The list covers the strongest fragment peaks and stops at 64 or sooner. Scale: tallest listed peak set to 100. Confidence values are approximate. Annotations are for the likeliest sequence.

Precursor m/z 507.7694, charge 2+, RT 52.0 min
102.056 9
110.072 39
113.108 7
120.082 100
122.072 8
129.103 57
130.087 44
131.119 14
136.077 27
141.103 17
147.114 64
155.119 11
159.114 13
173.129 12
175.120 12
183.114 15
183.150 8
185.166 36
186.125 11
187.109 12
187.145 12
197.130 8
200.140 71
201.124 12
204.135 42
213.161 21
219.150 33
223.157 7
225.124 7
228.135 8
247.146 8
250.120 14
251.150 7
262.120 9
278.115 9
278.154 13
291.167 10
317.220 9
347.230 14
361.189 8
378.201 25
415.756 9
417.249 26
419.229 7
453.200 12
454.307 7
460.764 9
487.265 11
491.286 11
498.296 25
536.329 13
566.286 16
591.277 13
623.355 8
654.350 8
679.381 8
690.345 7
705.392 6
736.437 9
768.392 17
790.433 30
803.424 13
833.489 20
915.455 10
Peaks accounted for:
y1 147.114
y2 204.135
y3 291.167
y4 378.201
y5 491.286
y6 654.350
y7 768.392
y8 915.455
b2 247.146
b3 361.189
y1-H2O 129.103
y1-NH3 130.087
y2-H2O 186.125
y2-NH3 187.109
a2 219.150
Imm-F 120.082
Imm-Y 136.077
Match: VFNYISSGK - very high, 99%
PTMs: none
Calculated mass: 1013.5182 Da
Source protein: Uncharacterized protein (CAALFM_C102490CA, Q5AIB5)
Location: 426-434
Stretches of unproven order: none

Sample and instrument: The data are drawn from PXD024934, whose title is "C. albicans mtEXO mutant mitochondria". The specimen is from Candida albicans. Conditions of this sample: material: isolated mitochondria; extract: FASP trypsin digest. The protease here was trypsin. Tandem mass spectra were obtained on LTQ Orbitrap Elite by means of HCD fragmentation.